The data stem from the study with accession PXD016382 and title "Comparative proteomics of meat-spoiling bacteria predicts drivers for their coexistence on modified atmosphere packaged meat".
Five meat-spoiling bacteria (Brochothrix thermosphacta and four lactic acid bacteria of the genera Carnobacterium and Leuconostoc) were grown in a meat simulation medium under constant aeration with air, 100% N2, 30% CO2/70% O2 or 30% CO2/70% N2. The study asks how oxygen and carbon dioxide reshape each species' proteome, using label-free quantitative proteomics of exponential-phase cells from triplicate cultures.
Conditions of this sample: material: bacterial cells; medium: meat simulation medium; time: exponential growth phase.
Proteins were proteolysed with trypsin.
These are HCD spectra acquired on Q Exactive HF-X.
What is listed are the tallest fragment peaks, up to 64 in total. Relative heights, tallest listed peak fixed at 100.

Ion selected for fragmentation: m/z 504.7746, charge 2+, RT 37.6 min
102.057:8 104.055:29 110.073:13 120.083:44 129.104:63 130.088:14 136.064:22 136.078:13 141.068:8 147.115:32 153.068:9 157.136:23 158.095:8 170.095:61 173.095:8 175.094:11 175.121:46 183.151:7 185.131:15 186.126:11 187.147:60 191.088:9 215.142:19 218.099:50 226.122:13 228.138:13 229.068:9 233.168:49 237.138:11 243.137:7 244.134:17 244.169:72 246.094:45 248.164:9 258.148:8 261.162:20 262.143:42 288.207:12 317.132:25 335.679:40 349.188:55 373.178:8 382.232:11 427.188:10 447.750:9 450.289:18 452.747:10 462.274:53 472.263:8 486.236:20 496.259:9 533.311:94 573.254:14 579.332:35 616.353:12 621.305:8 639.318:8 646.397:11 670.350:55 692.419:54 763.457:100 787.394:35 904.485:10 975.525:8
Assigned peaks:
- immonium E, 102.057
- immonium M, 104.055
- immonium F, 120.083
- y1-NH3, 158.095
- y1, 175.121
- a2, 218.099
- b2-NH3, 229.068
- b2, 246.094
- b3, 317.132
- y6²⁺, 382.232
- y7²⁺, 447.750
- y3, 450.289
- precursor-NH3²⁺, 496.259
- y4, 579.332
- y5, 692.419
- y6, 763.457
Putative IDs:
#1 NMALEFKR (99%)
PTMs: none; Calculated mass: 1007.5222 Da; Error: +12.3 ppm; Backbone bonds with an ion: 6 of 7; Observed mass: 1007.535 Da; Order taken from the database: F6-K7